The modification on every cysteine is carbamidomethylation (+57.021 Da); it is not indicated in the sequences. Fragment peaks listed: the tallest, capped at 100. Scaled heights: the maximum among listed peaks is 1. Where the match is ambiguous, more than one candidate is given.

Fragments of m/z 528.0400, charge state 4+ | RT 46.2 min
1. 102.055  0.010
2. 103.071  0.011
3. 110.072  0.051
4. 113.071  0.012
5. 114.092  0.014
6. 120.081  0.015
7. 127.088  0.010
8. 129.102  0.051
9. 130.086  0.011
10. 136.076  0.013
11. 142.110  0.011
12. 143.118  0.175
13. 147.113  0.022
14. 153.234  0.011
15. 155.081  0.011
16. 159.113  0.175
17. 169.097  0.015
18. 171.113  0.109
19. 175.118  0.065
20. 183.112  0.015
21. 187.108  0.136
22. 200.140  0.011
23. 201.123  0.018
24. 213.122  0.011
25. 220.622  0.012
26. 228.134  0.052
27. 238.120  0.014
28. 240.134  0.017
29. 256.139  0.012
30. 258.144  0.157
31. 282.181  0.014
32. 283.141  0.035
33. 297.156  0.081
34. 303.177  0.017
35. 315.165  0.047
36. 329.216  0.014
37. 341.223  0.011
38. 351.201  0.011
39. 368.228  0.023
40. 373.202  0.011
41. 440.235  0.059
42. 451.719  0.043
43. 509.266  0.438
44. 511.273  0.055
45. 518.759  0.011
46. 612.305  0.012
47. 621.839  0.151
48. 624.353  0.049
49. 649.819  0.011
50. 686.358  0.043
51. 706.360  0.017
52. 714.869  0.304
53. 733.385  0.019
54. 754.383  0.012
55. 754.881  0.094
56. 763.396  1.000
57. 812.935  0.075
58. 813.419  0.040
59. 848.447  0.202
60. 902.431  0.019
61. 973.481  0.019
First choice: GGLSVAVPGEIRGYELAHQR
Certainty: probable
Elemental formula: C92H149N29O28
Monoisotopic mass: 2108.1127 Da
Share of listed intensity explained: 89%
Backbone bonds with an ion: 14 of 19
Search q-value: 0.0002
Neutral mass: 2108.131 Da
Fragment assignments:
175.118	y(1)
303.177	y(2)
440.235	y(3)
220.622	y(3)(2+)
511.273	y(4)
256.139	y(4)(2+)
624.353	y(5)
973.481	y(8)
621.839	y(10)(2+)
686.358	y(11)(2+)
714.869	y(12)(2+)
763.396	y(13)(2+)
509.266	y(13)(3+)
812.935	y(14)(2+)
848.447	y(15)(2+)
228.134	b(3)
315.165	b(4)
706.360	y(12)-NH3(2+)
754.383	y(13)-H2O(2+)
754.881	y(13)-NH3(2+)
297.156	b(4)-H2O
200.140	a(3)
127.088	int PG-CO
143.118	int GL-CO
155.081	int PG
159.113	int SV-CO
169.097	int SV-H2O
171.113	int GL
183.112	int LS-H2O
187.108	int SV
201.123	int LS
240.134	int GLS-H2O
258.144	int GLS
102.055	immonium E
110.072	immonium H
136.076	immonium Y

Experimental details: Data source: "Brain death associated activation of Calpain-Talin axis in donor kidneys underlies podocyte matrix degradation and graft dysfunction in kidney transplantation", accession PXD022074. Sample: Homo sapiens. Experimental condition: run type: fraction series; material: kidney cortex biopsy, pooled; fraction: gel slice 12. Proteins were subjected to digestion with trypsin. What were the spectra measured on? Q Exactive HF.